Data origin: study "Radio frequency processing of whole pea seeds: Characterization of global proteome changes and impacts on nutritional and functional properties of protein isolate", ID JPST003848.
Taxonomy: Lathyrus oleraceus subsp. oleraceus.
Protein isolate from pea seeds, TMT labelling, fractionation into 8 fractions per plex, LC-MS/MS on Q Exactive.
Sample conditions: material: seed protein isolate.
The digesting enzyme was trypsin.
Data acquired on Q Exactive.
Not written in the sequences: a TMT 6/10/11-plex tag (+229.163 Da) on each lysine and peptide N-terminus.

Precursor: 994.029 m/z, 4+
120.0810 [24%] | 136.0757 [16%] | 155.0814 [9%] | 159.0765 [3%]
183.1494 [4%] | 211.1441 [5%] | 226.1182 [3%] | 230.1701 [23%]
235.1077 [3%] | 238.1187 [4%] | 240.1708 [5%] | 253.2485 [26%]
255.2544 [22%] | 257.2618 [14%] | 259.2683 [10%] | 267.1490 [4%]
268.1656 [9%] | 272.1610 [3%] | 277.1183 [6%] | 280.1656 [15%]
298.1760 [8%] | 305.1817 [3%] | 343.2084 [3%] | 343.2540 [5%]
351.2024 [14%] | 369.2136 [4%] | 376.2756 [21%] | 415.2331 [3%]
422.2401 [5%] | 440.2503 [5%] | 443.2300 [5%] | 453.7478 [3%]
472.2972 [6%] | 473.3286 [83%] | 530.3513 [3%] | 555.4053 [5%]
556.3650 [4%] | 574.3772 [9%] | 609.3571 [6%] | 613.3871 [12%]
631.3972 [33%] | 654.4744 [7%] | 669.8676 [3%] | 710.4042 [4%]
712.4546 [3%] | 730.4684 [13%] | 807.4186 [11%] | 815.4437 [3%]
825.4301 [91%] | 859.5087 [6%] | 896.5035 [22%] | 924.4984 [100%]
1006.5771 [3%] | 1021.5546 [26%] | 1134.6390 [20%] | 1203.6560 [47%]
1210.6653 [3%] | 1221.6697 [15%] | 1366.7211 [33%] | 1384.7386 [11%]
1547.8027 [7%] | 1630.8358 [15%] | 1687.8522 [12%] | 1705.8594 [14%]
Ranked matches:
1. IEHTDVPLSYYTGILGTPGLTAYAGFFEVGTPK (confidence 99%)
Formula: C181[13C]8H284N38[15N]2O53
Theoretical neutral mass: 3972.0967 Da
Intensity explained: 85%
Backbone bonds with an ion: 20 of 32
Protein match: Enoyl reductase (ER) domain-containing protein (KIW84_046206, A0A9D4XLA9)
Species: Pisum sativum
Observed mass: 3972.087 Da
Residues whose order the peaks leave open: T12-G13, I14-A24, G25-F26
Annotated peaks:
924.4984,b6
825.4301,b5
473.3286,y2
1203.6560,b9-H2O
631.3972,y4
1366.7211,b10-H2O
1021.5546,b7
120.0810,imm. F
230.1701,cleaved tag
896.5035,a6
376.2756,y1
1134.6390,b8
136.0757,imm. Y
280.1656,int. PLS-H2O
1630.8358,b12-H2O
1221.6697,b9
1705.8594,b13
730.4684,y5
613.3871,y4-H2O
1687.8522,b13-H2O
807.4186,b5-H2O
1384.7386,b10
574.3772,y3
155.0814,int. PG
268.1656,int. PGL
298.1760,int. PLS
1547.8027,b11
859.5087,y6
609.3571,b3
472.2972,b2
277.1183,int. FE
440.2503,int. PGLTA
211.1441,int. PL
343.2540,b1
369.2136,int. LGTP
710.4042,b4
556.3650,y3-H2O
183.1494,int. PL-CO
712.4546,y5-H2O
453.7478,b6-H2O++
235.1077,int. AY
305.1817,b3++
159.0765,int. TG
1006.5771,y7
1210.6653,y9
272.1610,int. TGI